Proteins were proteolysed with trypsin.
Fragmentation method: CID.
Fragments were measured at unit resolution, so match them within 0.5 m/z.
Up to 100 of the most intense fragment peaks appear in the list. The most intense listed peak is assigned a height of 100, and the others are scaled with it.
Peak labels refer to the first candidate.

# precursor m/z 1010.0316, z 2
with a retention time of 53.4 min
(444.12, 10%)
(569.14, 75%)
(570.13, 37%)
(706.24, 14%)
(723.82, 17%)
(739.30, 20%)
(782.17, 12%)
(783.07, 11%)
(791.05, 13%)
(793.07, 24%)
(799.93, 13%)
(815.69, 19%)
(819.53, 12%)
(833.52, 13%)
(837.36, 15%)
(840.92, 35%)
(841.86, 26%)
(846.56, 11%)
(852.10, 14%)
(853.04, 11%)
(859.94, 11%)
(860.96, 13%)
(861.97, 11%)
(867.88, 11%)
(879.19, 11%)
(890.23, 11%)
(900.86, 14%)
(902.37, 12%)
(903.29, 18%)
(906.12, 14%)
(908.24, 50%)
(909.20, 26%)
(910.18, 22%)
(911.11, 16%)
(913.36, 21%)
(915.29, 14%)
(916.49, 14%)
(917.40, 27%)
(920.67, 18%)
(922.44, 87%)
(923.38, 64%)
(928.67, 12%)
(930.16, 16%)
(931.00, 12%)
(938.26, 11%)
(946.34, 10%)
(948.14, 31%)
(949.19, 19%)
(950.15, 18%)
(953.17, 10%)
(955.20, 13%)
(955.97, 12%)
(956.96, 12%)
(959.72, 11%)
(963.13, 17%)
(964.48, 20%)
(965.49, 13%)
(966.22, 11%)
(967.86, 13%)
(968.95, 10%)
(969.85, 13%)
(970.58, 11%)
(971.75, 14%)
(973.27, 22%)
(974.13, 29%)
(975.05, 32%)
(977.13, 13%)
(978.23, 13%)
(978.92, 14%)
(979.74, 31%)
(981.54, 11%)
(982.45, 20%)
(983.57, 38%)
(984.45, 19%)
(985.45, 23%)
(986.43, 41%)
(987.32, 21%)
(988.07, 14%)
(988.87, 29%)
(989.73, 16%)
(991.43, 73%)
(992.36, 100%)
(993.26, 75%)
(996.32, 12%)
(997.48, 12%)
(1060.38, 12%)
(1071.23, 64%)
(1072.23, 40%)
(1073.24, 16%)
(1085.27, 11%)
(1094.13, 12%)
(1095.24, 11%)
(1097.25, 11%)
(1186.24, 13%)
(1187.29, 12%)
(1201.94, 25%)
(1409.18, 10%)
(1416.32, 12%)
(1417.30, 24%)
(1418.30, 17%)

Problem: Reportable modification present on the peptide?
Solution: No, none to report.

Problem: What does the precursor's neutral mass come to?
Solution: 2018.049 Da, from (m/z − 1.00728) × 2.

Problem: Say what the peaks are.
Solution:
569.14  y5+
908.24  y8+ +PNK
1071.23  y9+ +Y
1186.24  y10+ +D
1416.32  y12+ +TE
948.14  b8+
930.16  b8-H2O+
570.13  y5+ 13C
909.20  y8+ 13C
931.00  b8-H2O+ 13C
949.19  b8+ 13C
1072.23  y9+ 13C
1187.29  y10+ 13C

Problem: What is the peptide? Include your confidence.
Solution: LTLQFTEDYPNKPPTVR, near certain

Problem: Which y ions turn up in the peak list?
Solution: y5, y8, y9, y10 and y12.